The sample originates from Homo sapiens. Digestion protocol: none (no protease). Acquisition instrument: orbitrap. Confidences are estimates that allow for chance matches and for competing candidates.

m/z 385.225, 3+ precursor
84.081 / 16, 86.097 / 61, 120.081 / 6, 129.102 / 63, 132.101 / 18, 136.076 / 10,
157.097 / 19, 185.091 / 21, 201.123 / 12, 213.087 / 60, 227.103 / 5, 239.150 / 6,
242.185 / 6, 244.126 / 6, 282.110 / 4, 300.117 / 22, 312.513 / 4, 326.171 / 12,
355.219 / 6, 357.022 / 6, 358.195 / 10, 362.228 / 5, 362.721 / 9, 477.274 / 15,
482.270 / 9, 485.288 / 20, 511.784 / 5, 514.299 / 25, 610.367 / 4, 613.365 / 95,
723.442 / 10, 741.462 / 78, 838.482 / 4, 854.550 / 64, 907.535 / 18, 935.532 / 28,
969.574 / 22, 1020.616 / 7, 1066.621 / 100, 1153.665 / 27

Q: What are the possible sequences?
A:
  SPDLKVRPEL | high

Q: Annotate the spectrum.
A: 84.08 (imm K-NH3), 86.10 (imm L/I), 132.10 (y1), 157.10 (a2), 185.09 (b2), 213.09 (internal-PD), 227.10 (internal-PE), 242.19 (internal-LK), 282.11 (b3-H2O), 300.12 (b3), 326.17 (internal-PDL), 358.20 (y3), 362.23 (y6-H2O++), 362.72 (y6-NH3++), 482.27 (internal-VRPE), 485.29 (y8++), 511.78 (b9++), 514.30 (y4), 613.37 (y5), 723.44 (y6-H2O), 741.46 (y6), 854.55 (y7), 969.57 (y8), 1066.62 (y9)

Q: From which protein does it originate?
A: BLOC-2 complex member HPS5 (HPS5, Q9UPZ3), residues 563 to 572.

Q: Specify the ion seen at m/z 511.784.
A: The peak at m/z 511.784 is assigned to b9++, which represents the first 9 residues (SPDLKVRPE), charge 2+.

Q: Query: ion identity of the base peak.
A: At m/z 1066.621: y9, corresponding to the last 9 residues (PDLKVRPEL), charge 1+.